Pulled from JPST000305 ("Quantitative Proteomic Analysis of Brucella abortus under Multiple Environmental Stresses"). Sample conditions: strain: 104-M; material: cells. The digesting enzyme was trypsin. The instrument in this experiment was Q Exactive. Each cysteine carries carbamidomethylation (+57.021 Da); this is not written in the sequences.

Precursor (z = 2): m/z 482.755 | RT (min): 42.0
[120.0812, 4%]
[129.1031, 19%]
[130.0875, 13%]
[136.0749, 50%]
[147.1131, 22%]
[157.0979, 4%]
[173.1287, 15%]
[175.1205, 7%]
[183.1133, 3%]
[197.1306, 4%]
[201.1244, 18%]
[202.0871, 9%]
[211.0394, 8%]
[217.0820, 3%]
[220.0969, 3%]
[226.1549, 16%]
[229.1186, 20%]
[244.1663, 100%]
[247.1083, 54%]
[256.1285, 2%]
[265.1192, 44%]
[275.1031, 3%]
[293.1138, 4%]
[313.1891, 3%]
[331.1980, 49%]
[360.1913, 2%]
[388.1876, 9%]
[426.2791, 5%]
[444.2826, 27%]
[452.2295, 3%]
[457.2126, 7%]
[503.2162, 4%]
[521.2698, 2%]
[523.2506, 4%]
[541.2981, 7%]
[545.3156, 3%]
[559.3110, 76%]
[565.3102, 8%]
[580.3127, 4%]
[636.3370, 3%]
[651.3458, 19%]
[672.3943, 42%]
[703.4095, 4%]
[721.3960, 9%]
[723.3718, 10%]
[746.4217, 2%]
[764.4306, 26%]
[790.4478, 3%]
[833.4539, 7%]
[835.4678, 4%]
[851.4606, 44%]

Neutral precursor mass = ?
963.495 Da, where the mass equals 2 times (m/z − 1.00728).

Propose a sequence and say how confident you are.
EYLDLSPK
How sure: 99%

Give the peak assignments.
y1 147.1131
y2 244.1663
y3 331.1980
y4 444.2826
y5 559.3110
y6 672.3943
b2 293.1138
y1-H2O 129.1031
y1-NH3 130.0875
y2-H2O 226.1549
y3-H2O 313.1891
y5-H2O 541.2981
b2-H2O 275.1031
b3-H2O 388.1876
b4-H2O 503.2162
a2 265.1192
int. LS-CO 173.1287
int. LS-H2O 183.1133
int. LS 201.1244
int. LD 229.1186
imm. Y 136.0749

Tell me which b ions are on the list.
b2.

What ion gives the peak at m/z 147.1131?
m/z 147.1131, ion y1, the last residue (K), charge 1+.